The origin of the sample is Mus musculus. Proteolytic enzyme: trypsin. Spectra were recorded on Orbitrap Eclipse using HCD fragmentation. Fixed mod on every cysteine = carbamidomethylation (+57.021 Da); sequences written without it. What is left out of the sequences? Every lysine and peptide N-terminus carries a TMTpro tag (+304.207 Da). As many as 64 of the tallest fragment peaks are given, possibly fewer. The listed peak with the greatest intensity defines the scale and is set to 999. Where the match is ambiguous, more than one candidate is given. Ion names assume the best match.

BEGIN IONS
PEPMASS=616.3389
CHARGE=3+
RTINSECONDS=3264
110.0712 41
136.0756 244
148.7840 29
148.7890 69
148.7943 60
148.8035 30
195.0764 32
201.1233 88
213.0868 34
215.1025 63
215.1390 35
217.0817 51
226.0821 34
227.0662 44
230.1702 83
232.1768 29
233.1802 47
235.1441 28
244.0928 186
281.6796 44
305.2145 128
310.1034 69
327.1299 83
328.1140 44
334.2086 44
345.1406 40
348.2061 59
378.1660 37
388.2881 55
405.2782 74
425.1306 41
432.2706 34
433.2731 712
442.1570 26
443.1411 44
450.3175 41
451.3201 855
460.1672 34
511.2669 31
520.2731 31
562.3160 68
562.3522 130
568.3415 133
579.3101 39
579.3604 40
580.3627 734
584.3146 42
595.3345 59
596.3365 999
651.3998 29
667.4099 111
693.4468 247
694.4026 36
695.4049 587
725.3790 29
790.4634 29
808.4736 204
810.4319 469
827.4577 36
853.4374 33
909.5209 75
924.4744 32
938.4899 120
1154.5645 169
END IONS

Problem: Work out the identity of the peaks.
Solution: 451.32 y1 | 580.36 y2 | 693.45 y3 | 808.47 y4 | 909.52 y5 | 433.27 b1 | 596.34 b2 | 695.40 b3 | 810.43 b4 | 938.49 b5 | 1154.56 b7 | 562.35 y2-H2O | 281.68 y2-H2O^2 | 790.46 y4-H2O | 579.31 b2-NH3 | 405.28 a1 | 568.34 a2 | 667.41 a3 | 215.10 internal-VD | 217.08 internal-TD | 244.09 internal-DQ | 327.13 internal-DQT-H2O | 345.14 internal-DQT | 378.17 internal-YVD | 460.17 internal-DQTD | 136.08 Imm-Y | 305.21 cleaved tag

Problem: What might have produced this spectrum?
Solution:
1) QYVDQTDLEK (confidence 0.99)

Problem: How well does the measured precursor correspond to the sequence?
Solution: Computed m/z 616.3396, giving -1.1 ppm error.

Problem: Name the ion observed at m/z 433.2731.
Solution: That peak, m/z 433.2731, is b1: the first residue (Q), charge 1+.